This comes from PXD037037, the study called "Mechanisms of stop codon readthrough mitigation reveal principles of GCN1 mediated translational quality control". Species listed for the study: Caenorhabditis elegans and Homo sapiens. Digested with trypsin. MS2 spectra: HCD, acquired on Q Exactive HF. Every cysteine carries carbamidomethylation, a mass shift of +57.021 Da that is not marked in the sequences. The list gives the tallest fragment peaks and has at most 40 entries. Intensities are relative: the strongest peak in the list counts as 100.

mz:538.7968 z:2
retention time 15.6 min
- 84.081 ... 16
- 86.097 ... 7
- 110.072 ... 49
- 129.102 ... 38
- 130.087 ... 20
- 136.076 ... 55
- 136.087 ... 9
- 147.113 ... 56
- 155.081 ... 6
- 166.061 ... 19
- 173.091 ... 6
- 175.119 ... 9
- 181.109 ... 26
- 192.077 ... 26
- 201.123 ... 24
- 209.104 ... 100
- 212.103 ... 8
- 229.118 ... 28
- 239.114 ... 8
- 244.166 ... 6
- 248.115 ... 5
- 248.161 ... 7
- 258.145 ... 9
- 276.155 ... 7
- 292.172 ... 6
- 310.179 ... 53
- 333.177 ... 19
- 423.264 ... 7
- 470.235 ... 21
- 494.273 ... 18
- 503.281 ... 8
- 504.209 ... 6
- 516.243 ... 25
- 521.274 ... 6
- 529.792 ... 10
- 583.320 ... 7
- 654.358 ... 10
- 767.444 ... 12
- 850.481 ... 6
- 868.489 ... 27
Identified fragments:
147.113 y1 +K
276.155 y2 +E
333.177 y3 +G
470.235 y4 +H
583.320 y5 +L
654.358 y6 +A
767.444 y7 +L
868.489 y8 +T
503.281 y9++ +H
209.104 b2 +AH
494.273 b5 +TLA
129.102 y1-H2O
130.087 y1-NH3
258.145 y2-H2O
850.481 y8-H2O
181.109 a2
529.792 precursor-H2O++
239.114 internal HT
84.081 Imm-K-NH3
86.097 Imm-L/I
110.072 Imm-H
Putative peptide: AHTLALHGEK 99%
Mods: none | Explained intensity: 60% | Species: Caenorhabditis elegans | Order not shown by the fragments: none